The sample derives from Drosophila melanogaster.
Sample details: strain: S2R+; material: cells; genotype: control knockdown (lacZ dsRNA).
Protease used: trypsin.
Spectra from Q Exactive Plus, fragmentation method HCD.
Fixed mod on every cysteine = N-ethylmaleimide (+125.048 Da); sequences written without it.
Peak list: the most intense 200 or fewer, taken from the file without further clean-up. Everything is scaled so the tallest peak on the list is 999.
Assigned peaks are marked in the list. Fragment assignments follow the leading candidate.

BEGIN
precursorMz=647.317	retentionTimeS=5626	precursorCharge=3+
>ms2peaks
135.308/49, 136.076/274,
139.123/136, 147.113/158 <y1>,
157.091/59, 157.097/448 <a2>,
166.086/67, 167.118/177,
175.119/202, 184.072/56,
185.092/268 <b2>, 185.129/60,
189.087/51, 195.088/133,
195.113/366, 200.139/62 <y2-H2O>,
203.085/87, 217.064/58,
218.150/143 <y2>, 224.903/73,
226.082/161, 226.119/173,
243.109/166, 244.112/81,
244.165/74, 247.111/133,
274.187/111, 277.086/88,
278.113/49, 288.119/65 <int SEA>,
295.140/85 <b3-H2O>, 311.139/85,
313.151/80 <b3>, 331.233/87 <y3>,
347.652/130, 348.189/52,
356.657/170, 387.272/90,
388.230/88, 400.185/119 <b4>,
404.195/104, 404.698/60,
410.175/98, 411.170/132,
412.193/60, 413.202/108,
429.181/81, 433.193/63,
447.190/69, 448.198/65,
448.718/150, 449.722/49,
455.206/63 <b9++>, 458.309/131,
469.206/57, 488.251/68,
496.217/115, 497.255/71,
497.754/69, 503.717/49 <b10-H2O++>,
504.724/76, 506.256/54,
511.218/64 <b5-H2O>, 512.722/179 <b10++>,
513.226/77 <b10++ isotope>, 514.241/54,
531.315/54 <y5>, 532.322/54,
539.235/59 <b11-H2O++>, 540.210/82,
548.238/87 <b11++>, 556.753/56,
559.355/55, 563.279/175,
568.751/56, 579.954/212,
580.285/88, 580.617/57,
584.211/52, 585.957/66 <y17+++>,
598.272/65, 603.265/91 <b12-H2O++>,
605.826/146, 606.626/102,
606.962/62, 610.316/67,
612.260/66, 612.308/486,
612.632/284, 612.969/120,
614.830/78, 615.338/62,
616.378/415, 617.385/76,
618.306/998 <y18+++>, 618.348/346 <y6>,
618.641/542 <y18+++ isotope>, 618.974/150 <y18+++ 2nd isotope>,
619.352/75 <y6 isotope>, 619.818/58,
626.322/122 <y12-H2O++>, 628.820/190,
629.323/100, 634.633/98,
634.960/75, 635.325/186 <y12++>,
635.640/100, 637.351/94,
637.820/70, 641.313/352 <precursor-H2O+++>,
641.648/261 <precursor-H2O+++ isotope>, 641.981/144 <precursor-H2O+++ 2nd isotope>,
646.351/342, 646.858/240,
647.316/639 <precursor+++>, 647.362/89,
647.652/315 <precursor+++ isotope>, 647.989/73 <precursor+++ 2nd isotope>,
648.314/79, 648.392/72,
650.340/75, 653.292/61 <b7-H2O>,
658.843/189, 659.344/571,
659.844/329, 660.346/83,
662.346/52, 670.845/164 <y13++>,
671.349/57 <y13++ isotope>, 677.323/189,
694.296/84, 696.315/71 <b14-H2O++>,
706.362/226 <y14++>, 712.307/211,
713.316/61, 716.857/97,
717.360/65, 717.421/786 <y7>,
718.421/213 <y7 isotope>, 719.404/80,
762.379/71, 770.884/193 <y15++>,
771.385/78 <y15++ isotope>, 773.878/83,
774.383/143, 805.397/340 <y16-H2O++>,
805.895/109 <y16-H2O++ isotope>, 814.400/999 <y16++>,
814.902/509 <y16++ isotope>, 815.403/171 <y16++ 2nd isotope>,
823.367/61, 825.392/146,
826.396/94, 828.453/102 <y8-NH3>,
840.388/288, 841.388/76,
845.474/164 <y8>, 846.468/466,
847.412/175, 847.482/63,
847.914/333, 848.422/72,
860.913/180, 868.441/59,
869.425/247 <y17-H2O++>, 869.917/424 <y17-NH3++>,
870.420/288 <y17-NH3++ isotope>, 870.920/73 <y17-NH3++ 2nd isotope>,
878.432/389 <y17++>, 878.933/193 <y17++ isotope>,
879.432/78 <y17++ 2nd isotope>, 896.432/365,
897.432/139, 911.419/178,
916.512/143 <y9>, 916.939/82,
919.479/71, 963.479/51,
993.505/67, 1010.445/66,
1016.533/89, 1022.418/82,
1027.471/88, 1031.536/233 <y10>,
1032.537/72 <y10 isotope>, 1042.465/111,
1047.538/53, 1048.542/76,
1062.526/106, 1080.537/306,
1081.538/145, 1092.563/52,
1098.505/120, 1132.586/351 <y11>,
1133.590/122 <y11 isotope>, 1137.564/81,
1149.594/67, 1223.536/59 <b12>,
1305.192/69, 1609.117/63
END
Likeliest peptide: SPQSEAAHTDAQVSAELAK 0.99
Mods: none; Chemical formula: C80H130N24O32; Monoisotopic mass: 1938.9283 Da; Share of listed intensity explained: 45%; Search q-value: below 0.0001; Protein's organism: Drosophila melanogaster; Precursor neutral mass: 1938.929 Da; Order not shown by the fragments: A15-E16